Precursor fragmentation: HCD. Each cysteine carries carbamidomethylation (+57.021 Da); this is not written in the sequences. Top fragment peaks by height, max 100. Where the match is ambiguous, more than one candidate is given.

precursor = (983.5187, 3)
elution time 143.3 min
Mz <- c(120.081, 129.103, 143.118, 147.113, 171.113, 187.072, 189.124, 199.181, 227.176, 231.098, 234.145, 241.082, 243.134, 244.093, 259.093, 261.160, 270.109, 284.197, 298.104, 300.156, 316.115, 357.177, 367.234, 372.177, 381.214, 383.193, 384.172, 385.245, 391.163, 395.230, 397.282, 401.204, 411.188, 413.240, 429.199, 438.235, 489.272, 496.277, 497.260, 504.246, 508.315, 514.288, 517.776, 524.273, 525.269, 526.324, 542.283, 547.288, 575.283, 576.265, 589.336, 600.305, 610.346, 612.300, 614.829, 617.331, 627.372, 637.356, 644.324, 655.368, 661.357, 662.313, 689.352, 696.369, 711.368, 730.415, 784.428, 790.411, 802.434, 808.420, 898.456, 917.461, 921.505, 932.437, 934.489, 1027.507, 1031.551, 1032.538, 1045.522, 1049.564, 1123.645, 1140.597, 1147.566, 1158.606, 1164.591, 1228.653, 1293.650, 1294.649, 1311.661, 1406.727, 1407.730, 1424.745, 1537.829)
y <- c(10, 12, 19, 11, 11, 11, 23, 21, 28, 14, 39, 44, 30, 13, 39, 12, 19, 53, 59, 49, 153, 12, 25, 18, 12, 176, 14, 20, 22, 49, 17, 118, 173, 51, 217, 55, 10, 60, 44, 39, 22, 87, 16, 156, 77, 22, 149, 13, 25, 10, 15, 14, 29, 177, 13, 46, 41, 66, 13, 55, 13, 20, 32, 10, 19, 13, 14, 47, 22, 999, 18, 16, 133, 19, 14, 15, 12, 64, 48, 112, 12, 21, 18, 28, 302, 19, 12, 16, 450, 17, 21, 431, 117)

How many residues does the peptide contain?
It contains 27 residues.

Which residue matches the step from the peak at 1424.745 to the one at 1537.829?
The observed gap, 113.084, agrees with the residue mass of leucine or isoleucine (L/I), 113.084.

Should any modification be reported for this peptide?
Yes. Mods: oxidation on M5.

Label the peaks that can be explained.
imm. F (120.081), y1-H2O (129.103), GL-CO internal (143.118), y1 (147.113), GL internal (171.113), EG internal (187.072), LI-CO internal (199.181), LI internal (227.176), EE-CO internal (231.098), y2 (234.145), EE-H2O internal (241.082), DQ internal (244.093), EE internal (259.093), LF internal (261.160), GLI internal (284.197), EEG-H2O internal (298.104), EGL internal (300.156), EEG internal (316.115), DQI internal (357.177), y3 (381.214), M[Oxidation]VH internal (384.172), FDQ internal (391.163), GLIL internal (397.282), EGLI internal (413.240), EEGL internal (429.199), y4 (438.235), ILFD internal (489.272), LFDQ internal (504.246), y5 (525.269), PVSSGF internal (575.283), y6 (612.300), b6 (661.357), y7 (711.368), y8-H2O (790.411), y8 (808.420), y9 (921.505), y10-H2O (1031.551), y10-NH3 (1032.538), y10 (1049.564), y11-NH3 (1147.566), y11 (1164.591), y12-H2O (1293.650), y12-H2O isotope (1294.649), y12 (1311.661), y13-H2O (1406.727), y13-NH3 (1407.730), y13 (1424.745), y14 (1537.829)

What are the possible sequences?
- LTVTM[Oxidation]VHGKEEGLILFDQIPVSSGFSK, 0.99

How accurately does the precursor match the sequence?
Taking 983.5194 as the calculated m/z, the error equals -0.8 ppm.

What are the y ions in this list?
y1, y2, y3, y4, y5, y6, y7, y8, y9, y10, y11, y12, y13 and y14.